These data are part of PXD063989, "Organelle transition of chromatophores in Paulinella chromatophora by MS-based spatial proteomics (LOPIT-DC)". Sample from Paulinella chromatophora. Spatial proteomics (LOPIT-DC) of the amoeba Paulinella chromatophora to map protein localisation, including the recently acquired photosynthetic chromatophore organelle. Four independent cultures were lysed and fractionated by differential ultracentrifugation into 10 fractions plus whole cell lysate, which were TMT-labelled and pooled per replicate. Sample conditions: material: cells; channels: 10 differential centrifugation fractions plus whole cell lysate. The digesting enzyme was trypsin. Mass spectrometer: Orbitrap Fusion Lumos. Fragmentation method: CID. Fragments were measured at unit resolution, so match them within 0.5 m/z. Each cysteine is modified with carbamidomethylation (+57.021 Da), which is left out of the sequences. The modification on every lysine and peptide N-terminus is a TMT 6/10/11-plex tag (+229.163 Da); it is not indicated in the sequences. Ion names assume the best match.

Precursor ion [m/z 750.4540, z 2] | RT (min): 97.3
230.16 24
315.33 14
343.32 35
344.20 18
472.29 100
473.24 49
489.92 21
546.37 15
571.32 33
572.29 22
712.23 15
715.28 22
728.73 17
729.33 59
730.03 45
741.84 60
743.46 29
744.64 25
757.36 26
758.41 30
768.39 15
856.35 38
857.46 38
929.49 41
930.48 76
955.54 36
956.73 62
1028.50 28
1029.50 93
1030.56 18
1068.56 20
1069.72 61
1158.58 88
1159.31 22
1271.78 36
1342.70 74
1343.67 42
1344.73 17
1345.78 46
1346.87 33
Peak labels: {"472.29": "b2", "929.49": "y9", "856.35": "b6", "955.54": "b7", "343.32": "b1", "571.32": "b3", "743.46": "y7", "1028.50": "y10", "757.36": "b5", "1068.56": "b8", "315.33": "a1"}
Peptide call: LEVGEVVIGTVR
Confidence: confident
Not ruled out: none found
PTMs: only the fixed ones
Formula: C64[13C]4H119N16[15N]O20
Theoretical neutral mass: 1498.8922 Da
Precursor mass error: +0.8 ppm
Bond coverage: 7 of 11
Protein: 30S ribosomal protein S1 (rps1, B1X539)
Position in protein: 211-222
Precursor neutral mass: 1498.893 Da
Order not shown by the fragments: G4-E5, G9-R12